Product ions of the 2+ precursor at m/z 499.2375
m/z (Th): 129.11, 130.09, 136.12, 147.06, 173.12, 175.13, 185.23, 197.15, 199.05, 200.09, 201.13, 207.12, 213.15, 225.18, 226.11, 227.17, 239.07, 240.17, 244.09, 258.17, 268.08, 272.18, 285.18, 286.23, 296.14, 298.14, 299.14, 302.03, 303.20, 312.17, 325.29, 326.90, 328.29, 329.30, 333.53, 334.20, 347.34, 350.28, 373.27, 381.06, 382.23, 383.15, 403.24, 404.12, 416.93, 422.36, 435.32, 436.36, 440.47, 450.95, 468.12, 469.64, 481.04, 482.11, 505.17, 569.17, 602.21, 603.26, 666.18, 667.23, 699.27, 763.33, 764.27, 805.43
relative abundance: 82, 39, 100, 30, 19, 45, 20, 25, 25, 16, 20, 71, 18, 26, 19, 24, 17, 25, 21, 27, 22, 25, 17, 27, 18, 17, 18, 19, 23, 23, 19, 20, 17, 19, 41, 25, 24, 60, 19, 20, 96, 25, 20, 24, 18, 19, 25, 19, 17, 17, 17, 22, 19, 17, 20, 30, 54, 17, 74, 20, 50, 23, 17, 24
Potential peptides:
  AYPPTSM[+15.9949]SK (confidence 0.99)
Mods: oxidation on M7 | Formula: C43H68N10O15S | Share of listed intensity explained: 34% | Cleavages seen: 6 of 8 | Source protein: NAD(P)H-hydrate epimerase (Naxe, Q8K4Z3) | Residues: 92-100 | Protein's organism: Mus musculus | Neutral mass: 996.460 Da
Ions assigned:
  136.12 imm(Y)
  382.23 y7++
  129.11 y1-H2O+
  666.18 y6+
  207.12 a2+
  333.53 y6++
  569.17 y5+
  147.06 y1+
  763.33 y7+
  667.23 y6+ iso1
  381.06 y3+
  285.18 y5++
  468.12 y4+

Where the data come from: The sample was obtained from Mus musculus. Conditions of this sample: material: spinal cord lysate; extract: SDS-PAGE gel slice, in-gel trypsin digest. Data were collected on Orbitrap Fusion Lumos. Low-resolution MS/MS; allow 0.5 m/z on fragment masses.